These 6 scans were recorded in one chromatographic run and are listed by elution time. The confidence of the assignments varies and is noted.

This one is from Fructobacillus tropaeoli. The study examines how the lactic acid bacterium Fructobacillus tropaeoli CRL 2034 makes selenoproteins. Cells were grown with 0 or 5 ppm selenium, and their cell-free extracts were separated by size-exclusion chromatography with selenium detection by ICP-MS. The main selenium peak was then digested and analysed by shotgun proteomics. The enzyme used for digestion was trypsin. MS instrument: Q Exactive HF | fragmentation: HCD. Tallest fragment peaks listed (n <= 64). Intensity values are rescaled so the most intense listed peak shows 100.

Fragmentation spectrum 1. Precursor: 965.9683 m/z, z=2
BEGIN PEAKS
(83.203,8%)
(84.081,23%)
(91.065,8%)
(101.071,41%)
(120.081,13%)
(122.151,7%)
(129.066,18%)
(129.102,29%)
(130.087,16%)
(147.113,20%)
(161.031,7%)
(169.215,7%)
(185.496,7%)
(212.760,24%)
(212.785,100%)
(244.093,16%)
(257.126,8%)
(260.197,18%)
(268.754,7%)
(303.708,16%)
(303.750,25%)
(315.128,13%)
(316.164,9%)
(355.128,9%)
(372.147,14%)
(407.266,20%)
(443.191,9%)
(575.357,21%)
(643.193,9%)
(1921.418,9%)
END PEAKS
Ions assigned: y(1) 147.11 | y(2) 260.20 | y(3) 407.27 | y(5) 575.36 | b(2) 129.07 | b(3) 257.13 | b(4) 372.15 | b(5) 443.19 | y(1)-H2O 129.10 | y(1)-NH3 130.09 | b(4)-NH3 355.13 | a(2) 101.07 | internal AQD 315.13 | internal PAF 316.16 | immonium K-NH3 84.08 | immonium F 120.08
Shortlist:
1. GAQDASN(deam)GNKPNNSPAFLK (45%)
2. GAQDASNGN(deam)KPNNSPAFLK (20%)
3. GAQDASNGNKPN(deam)NSPAFLK (15%)
4. GAQDASNGNKPNN(deam)SPAFLK (10%)

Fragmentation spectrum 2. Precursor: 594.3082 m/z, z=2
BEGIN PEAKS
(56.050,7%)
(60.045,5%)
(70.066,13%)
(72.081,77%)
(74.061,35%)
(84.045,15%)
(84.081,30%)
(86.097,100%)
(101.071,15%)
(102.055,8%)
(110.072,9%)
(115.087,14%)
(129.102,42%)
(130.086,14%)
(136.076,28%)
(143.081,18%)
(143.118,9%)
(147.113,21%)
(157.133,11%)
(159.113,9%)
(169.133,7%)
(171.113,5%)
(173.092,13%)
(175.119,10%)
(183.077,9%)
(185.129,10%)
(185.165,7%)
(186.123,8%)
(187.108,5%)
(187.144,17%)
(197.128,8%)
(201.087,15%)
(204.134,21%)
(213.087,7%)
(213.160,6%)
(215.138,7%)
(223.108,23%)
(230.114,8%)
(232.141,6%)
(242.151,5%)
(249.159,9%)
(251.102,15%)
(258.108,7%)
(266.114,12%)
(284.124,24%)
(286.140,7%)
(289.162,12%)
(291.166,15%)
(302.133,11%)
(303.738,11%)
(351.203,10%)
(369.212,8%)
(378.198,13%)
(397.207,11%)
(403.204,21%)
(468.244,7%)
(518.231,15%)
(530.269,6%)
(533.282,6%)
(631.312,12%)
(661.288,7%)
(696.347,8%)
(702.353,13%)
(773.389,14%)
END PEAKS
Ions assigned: y(1) 175.12 | y(2) 289.16 | y(3) 403.20 | y(4) 518.23 | y(5) 631.31 | y(6) 702.35 | y(7) 773.39 | b(2) 201.09 | b(3) 302.13 | b(2)-H2O 183.08 | b(3)-H2O 284.12 | b(4)-H2O 397.21 | b(5)-H2O 468.24 | a(1) 102.06 | a(2) 173.09 | immonium T 74.06 | immonium E-H2O 84.05 | immonium L/I 86.10
Shortlist:
1. EATIAAIN(deam)NNR (85%)
Modified residues: deamidation on N8; Chemical formula: C48H82N16O19; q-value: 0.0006

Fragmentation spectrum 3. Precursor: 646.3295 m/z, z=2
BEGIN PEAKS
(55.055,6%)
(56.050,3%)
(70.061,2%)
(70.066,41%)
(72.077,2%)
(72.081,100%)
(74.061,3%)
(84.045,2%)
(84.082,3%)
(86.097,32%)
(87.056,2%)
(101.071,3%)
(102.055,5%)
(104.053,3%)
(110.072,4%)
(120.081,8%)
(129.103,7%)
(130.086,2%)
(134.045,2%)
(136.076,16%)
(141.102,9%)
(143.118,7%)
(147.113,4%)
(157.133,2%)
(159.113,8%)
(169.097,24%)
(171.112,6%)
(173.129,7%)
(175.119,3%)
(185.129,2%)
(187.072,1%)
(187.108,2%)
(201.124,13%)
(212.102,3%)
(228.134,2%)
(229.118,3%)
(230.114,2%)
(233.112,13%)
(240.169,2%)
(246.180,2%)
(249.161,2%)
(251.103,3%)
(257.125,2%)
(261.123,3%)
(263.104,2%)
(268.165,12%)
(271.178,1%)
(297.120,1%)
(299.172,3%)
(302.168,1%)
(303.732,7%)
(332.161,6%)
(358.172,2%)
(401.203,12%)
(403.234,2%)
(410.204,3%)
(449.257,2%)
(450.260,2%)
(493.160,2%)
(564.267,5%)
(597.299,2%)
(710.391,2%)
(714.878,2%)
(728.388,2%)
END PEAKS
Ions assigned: y(1) 134.05 | y(2) 233.11 | y(4) 401.20 | y(5) 564.27 | b(2) 201.12 | b(3) 302.17 | b(7) 728.39 | b(6)-H2O 597.30 | b(7)-H2O 710.39 | a(2) 173.13 | internal PA-CO 141.10 | internal GI-CO 143.12 | internal PA 169.10 | internal GI 171.11 | internal TQ-H2O 212.10 | internal TQ 230.11 | internal QQ 257.13 | internal YP 261.12 | internal PAV 268.17 | internal QGI 299.17 | internal YPA 332.16 | internal TQQ 358.17 | immonium P 70.07 | immonium V 72.08 | immonium T 74.06 | immonium Q-NH3 84.05 | immonium L/I 86.10 | immonium Q 101.07 | immonium Y 136.08
Shortlist:
1. SLTQQGIYPAVD (50%)

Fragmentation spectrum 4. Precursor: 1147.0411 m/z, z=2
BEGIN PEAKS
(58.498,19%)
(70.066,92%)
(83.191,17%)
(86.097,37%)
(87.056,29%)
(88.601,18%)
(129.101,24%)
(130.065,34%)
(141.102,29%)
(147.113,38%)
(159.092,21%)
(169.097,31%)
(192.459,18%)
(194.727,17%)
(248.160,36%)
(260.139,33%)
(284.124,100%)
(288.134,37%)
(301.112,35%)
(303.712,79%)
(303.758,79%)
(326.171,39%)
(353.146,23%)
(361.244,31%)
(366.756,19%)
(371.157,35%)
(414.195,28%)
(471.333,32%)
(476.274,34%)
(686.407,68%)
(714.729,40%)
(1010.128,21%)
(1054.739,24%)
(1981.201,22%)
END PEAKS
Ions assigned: y(1) 147.11 | y(2) 248.16 | y(3) 361.24 | y(4) 476.27 | y(6) 686.41 | b(2) 288.13 | y(1)-H2O 129.10 | a(2) 260.14 | internal PAD 284.12 | internal DAN 301.11 | internal PID 326.17 | internal PADS 371.16 | immonium P 70.07 | immonium L/I 86.10 | immonium N 87.06 | immonium W 159.09
Shortlist:
1. WTPADSFSGATDANGQPIDLTK via the M+1 peak (75%)
2. WTPADSFSGATDAN(deam)GQPIDLTK (15%)
Either deamidation, or the instrument picked a heavier isotope.

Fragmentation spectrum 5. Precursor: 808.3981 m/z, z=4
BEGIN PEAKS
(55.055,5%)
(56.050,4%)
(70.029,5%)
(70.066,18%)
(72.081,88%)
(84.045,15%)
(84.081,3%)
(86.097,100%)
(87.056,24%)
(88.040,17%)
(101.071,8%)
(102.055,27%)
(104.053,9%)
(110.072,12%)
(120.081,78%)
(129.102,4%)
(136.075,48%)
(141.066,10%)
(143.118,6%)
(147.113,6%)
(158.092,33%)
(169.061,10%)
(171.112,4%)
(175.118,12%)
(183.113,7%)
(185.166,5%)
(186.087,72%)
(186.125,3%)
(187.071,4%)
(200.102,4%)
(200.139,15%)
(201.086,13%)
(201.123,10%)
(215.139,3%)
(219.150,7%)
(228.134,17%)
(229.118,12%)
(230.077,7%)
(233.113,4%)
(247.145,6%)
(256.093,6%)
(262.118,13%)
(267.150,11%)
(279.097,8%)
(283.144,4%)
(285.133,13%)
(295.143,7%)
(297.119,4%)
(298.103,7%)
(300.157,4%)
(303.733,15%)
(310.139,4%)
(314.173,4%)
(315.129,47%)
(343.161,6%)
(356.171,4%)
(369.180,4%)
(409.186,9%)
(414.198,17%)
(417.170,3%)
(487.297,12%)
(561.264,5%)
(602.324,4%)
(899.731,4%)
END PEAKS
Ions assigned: y(1) 175.12 | y(4) 487.30 | y(5) 602.32 | b(2) 186.09 | b(3) 315.13 | b(4) 414.20 | b(5) 561.26 | b(2)-NH3 169.06 | b(3)-H2O 297.12 | b(3)-NH3 298.10 | a(1) 87.06 | a(2) 158.09 | internal DA 187.07 | internal AQ 200.10 | internal NL-CO 200.14 | internal AE 201.09 | internal EV-CO 201.12 | internal LT 215.14 | internal VF-CO 219.15 | internal NL 228.13 | internal EV 229.12 | internal DN 230.08 | internal VF 247.15 | internal FN 262.12 | internal FF-CO 267.15 | internal YD 279.10 | internal FF 295.14 | internal AEV 300.16 | internal NLD 343.16 | internal FFN 409.19 | immonium V 72.08 | immonium E-H2O 84.05 | immonium L/I 86.10 | immonium D 88.04 | immonium Q 101.07 | immonium E 102.06 | immonium H 110.07 | immonium F 120.08 | immonium Y 136.08
Shortlist:
1. NAEVFFNLDNLYDAQNTALTHHVDQALR via the M+1 peak (85%)
Modified residues: none; Chemical formula: C142H213N41O46; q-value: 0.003

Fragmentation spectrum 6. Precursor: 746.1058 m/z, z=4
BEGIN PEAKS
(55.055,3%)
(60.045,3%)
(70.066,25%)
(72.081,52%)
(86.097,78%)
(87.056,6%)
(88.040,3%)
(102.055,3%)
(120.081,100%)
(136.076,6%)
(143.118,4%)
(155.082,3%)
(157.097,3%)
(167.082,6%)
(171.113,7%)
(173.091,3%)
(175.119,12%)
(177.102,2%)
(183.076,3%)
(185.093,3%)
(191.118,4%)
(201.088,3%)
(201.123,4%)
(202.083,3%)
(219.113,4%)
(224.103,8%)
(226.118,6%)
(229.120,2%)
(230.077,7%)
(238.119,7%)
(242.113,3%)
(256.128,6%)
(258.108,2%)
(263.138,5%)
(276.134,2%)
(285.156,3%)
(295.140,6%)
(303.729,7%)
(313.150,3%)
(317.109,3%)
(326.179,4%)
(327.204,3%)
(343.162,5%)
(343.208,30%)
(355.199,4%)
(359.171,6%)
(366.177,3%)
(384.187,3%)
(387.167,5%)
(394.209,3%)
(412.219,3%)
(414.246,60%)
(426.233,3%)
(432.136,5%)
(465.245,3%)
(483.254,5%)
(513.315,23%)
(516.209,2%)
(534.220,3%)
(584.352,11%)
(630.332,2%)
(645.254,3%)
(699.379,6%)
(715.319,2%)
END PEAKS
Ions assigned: y(1) 175.12 | y(3) 343.21 | y(4) 414.25 | y(5) 513.32 | y(6) 584.35 | y(7) 699.38 | b(2) 201.09 | b(3) 258.11 | b(5) 534.22 | y(3)-NH3 326.18 | b(2)-H2O 183.08 | b(4)-H2O 387.17 | b(5)-H2O 516.21 | b(6)-H2O 645.25 | a(1) 102.06 | a(2) 173.09 | internal AV-CO 143.12 | internal GP 155.08 | internal PS-CO 157.10 | internal PS-H2O 167.08 | internal AV 171.11 | internal PS 185.09 | internal FA-CO 191.12 | internal DL-CO 201.12 | internal SN 202.08 | internal FA 219.11 | internal GPS-H2O 224.10 | internal AGP 226.12 | internal DL 229.12 | internal ND 230.08 | internal PSA-H2O 238.12 | internal GPS 242.11 | internal PSA 256.13 | internal AGF 276.13 | internal AGPS 313.15 | internal SND 317.11 | internal LND 343.16 | internal PSAV 355.20 | internal PSAVA 426.23 | internal SNDD 432.14 | immonium S 60.05 | immonium P 70.07 | immonium V 72.08 | immonium L/I 86.10 | immonium N 87.06 | immonium D 88.04 | immonium F 120.08
Shortlist:
1. EAGFEELNDLFAGPSAVAFSNDDAVAPAR via the M+1 peak (90%)
Modified residues: none; Chemical formula: C131H194N34O46; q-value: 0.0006